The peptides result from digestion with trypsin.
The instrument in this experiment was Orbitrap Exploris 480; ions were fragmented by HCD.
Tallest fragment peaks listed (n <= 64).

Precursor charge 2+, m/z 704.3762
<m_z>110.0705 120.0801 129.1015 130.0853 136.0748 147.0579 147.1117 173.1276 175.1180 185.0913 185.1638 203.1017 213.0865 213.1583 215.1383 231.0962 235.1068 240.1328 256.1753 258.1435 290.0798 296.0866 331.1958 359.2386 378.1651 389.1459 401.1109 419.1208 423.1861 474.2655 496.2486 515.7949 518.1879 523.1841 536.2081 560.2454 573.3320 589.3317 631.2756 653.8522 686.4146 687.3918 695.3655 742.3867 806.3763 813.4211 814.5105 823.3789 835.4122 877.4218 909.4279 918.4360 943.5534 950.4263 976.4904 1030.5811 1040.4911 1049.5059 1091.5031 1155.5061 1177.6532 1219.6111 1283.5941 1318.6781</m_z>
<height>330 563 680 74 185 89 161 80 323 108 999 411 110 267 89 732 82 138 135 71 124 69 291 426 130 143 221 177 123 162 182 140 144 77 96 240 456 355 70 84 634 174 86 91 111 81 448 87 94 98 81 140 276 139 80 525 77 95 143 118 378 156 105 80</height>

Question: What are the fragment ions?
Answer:
175.1180 y1 +R
359.2386 y3 +IA
474.2655 y4 +D
573.3320 y5 +V
686.4146 y6 +I
814.5105 y7 +K
943.5534 y8 +E
1030.5811 y9 +S
515.7949 y9(2+)
1177.6532 y10 +F
589.3317 y10(2+)
653.8522 y11(2+) +E
231.0962 b2 +TE
378.1651 b3 +F
835.4122 b7
1049.5059 b9 +VD
213.0865 b2-18
203.1017 a2
695.3655 p-18(2+)
185.1638 int IV-28
213.1583 int IV
235.1068 int FS
240.1328 int EK-18
258.1435 int EK
120.0801 imm(F)

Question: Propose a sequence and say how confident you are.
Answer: TEFSEKIVDIAR
Confidence in the match: 99%

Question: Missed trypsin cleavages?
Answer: n = 1; after K6.

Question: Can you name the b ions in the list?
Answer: b2, b3, b7 and b9.